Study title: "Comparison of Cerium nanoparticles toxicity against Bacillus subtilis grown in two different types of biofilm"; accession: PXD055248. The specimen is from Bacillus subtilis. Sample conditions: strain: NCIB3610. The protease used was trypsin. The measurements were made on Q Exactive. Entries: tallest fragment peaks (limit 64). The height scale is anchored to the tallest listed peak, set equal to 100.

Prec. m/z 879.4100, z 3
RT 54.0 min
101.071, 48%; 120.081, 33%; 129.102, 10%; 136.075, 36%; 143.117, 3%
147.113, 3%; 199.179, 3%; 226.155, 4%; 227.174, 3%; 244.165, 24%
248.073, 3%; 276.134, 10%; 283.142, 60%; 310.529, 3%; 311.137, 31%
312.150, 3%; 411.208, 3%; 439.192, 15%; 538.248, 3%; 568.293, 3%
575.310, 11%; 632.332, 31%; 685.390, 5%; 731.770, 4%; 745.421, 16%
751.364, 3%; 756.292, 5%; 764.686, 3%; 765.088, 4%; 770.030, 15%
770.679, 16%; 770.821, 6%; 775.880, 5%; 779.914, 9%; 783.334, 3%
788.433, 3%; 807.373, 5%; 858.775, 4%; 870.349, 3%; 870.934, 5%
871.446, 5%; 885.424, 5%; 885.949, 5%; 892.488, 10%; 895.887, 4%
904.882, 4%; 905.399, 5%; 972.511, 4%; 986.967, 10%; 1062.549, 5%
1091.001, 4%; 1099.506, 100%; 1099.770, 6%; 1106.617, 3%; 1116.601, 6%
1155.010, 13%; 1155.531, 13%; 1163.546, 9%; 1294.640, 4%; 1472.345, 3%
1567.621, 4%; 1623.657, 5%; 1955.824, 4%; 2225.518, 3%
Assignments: 147.113 (y1+); 244.165 (y2+); 575.310 (y5+); 632.332 (y6+); 745.421 (y7+); 892.488 (y8+); 1294.640 (y11+); 807.373 (y14++); 885.424 (y15++); 1099.506 (y19++); 1163.546 (y20++); 311.137 (b2+); 439.192 (b3+); 129.102 (y1-H2O+); 226.155 (y2-H2O+); 1091.001 (y19-NH3++); 1155.010 (y20-NH3++); 283.142 (a2+); 411.208 (a3+); 276.134 (internal FQ); 101.071 (Imm-Q); 120.081 (Imm-F); 136.075 (Imm-Y)
Interpretation: YFQPESDRFGDEC[Carbamidomethyl]LFIGPSFPK
Est. probability: 99%
PTMs: carbamidomethylation on C13; Elemental formula: C122H170N28O36S; Theoretical neutral mass: 2635.2053 Da; Explained intensity: 70%; Cleavages seen: 11 of 21; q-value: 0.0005; Protein: Uncharacterized UDP-glucosyltransferase YdhE (ydhE, O05496); Position in protein: 189-210; Species: Bacillus subtilis; Stretches of unproven order: Y1-F2, P4-D7, F9-D11, E12-L14, P18-F20